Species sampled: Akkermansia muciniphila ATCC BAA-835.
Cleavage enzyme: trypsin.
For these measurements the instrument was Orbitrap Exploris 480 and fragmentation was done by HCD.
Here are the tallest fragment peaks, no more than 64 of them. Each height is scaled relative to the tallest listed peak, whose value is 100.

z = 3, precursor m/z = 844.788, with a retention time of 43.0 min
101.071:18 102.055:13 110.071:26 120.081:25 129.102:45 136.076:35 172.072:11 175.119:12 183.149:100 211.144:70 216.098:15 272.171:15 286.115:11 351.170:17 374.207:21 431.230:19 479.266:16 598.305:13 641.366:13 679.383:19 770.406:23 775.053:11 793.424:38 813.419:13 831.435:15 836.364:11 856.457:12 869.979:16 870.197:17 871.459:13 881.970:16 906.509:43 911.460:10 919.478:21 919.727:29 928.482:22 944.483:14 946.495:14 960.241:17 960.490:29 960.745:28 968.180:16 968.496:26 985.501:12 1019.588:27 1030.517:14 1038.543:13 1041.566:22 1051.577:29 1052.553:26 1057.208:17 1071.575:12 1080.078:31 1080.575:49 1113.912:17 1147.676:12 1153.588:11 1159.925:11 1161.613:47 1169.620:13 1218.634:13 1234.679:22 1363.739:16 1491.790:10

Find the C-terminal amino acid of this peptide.
Lysine, i.e. K.

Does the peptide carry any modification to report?
The answer is no.

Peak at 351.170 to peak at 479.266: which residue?
A residue mass of 128.095, that of lysine (K), matches the observed gap of 128.096.

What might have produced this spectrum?
PLYGPLETGLQESQLLNSLKTCK
How sure: secure, 99%

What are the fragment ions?
101.071 [Imm-Q], 102.055 [Imm-E], 129.102 [y1-H2O], 136.076 [Imm-Y], 183.149 [a2], 211.144 [b2], 216.098 [int. SQ], 351.170 [y3], 374.207 [b3], 431.230 [b4], 479.266 [y4], 641.366 [b6], 679.383 [y6], 770.406 [b7], 793.424 [y7], 831.435 [y15^2], 871.459 [b8], 881.970 [y16^2], 906.509 [y8], 928.482 [b9], 946.495 [y17^2], 1019.588 [y9], 1041.566 [b10], 1051.577 [y19^2], 1071.575 [y20-NH3^2], 1080.078 [y20^2], 1080.575 [y20^2 iso1], 1161.613 [y21^2], 1169.620 [b11], 1234.679 [y11], 1363.739 [y12], 1491.790 [y13]

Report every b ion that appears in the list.
b2, b3, b4, b6, b7, b8, b9, b10 and b11.

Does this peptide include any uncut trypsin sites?
No cut occurred after K20, so the count is 1.